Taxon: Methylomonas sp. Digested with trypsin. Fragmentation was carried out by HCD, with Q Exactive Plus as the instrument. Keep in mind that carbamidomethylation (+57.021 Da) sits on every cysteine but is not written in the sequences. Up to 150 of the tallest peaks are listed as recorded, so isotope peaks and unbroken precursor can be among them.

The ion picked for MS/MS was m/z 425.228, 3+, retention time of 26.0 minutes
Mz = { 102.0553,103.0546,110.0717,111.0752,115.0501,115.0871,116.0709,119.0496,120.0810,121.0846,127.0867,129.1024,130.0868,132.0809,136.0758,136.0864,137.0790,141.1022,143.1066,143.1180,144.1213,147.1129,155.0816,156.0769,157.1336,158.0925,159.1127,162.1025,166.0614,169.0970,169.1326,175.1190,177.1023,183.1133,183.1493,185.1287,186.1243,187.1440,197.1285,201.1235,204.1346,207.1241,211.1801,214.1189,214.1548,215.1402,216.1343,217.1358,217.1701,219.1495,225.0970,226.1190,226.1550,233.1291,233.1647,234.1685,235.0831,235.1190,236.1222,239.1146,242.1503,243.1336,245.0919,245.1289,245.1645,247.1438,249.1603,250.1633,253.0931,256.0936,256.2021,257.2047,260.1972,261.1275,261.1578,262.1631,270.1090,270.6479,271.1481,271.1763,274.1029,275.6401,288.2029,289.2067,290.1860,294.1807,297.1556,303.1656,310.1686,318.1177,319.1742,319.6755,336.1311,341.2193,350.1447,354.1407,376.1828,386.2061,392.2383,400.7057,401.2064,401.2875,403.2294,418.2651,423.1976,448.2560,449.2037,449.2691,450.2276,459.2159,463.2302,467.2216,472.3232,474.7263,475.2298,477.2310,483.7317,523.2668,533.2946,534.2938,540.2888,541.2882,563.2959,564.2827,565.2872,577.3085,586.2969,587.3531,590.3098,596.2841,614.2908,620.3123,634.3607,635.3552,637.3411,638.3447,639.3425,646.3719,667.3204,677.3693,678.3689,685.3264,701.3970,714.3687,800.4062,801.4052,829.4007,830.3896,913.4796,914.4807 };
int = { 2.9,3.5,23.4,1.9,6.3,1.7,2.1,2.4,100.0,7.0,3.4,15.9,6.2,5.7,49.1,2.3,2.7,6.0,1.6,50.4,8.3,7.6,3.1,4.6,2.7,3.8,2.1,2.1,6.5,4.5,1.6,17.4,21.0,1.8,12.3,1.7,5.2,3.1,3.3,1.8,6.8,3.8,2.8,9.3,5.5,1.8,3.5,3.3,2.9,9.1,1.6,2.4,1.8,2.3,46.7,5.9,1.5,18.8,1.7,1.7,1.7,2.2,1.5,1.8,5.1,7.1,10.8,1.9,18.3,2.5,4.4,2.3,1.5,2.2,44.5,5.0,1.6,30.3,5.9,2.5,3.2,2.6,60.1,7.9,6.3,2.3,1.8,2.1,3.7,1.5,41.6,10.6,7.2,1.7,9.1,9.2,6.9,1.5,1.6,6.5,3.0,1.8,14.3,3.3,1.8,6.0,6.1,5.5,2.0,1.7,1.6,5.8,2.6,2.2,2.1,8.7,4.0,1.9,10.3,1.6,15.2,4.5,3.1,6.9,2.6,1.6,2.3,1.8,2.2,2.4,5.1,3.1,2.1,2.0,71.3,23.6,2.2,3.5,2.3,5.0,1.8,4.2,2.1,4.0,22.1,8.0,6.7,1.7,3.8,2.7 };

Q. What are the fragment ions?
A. Imm-H (110.07), Imm-H isotope (111.08), b2+ (115.05), Imm-F (120.08), Imm-F isotope (121.08), Imm-Y (136.08), Imm-Y isotope (137.08), y1-NH3+ (158.09), y1+ (175.12), a3+ (186.12), internal PH-CO (207.12), b3+ (214.12), internal VF-CO (219.15), internal HD-CO (225.10), internal FL-CO (233.16), internal FL-CO isotope (234.17), internal PH (235.12), internal PH isotope (236.12), internal VF (247.14), internal HD (253.09), internal FL (261.16), internal FL isotope (262.16), y4++ (270.65), y4++ isotope (271.15), y2-NH3+ (271.18), y2+ (288.20), y2+ isotope (289.21), y5-H2O++ (310.17), y5++ (319.17), y5++ isotope (319.68), internal PHD (350.14), y3-NH3+ (386.21), y6++ (400.71), y6++ isotope (401.21), y3+ (403.23), internal PHDL (463.23), y4-NH3+ (523.27), y4+ (540.29), y4+ isotope (541.29), y5-NH3+ (620.31), parent++ (637.34), y6+ (800.41), y6+ isotope (801.41)

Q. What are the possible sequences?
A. GGVFLYPHDLR
Estimated confidence: 0.99

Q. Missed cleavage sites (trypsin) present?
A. Missed sites: 0.

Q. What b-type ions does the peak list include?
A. b2 and b3.

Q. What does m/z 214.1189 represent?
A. Peak m/z 214.1189 -> b3+: the first 3 residues (GGV), charge 1+.

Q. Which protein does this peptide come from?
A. Fructose-1,6-bisphosphatase class 1 (fbp, A0A177M8L4, Methylomonas methanica), residues 257 to 267; the same sequence is also encoded elsewhere (other genes: 1).